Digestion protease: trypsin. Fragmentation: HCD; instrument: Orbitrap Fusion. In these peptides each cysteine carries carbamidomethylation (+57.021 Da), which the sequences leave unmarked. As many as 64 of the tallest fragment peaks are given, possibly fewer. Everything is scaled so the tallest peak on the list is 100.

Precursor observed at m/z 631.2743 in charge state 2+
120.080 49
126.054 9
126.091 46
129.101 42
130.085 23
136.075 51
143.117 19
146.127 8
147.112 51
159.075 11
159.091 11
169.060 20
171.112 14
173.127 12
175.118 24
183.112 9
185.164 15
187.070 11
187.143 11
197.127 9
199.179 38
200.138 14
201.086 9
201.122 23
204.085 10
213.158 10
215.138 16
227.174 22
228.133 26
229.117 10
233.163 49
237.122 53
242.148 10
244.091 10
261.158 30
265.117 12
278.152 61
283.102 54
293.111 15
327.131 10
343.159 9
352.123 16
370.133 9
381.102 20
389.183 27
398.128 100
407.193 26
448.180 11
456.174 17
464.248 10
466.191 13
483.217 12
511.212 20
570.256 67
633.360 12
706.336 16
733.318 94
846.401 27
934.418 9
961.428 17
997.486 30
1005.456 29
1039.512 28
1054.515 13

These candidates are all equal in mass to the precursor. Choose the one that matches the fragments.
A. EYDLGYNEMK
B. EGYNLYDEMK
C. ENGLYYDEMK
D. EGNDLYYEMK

EGNDLYYEMK, listed as D. Count the b and y ions that match: 4 for A, 4 for B, 5 for C and 8 for D.

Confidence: 99%
Fragment annotation: 129.101 y1-H2O, 130.085 y1-NH3, 136.075 imm(Y), 147.112 y1, 159.075 a2, 169.060 b2-H2O, 187.070 b2, 201.122 internal DL-CO, 229.117 internal DL, 265.117 internal YE-CO, 278.152 y2, 283.102 b3-H2O, 293.111 internal YE, 327.131 internal YY, 343.159 internal NDL, 389.183 y3-H2O, 398.128 b4-H2O, 407.193 y3, 456.174 internal YYE, 511.212 b5-H2O, 570.256 y4, 733.318 y5, 846.401 y6, 961.428 y7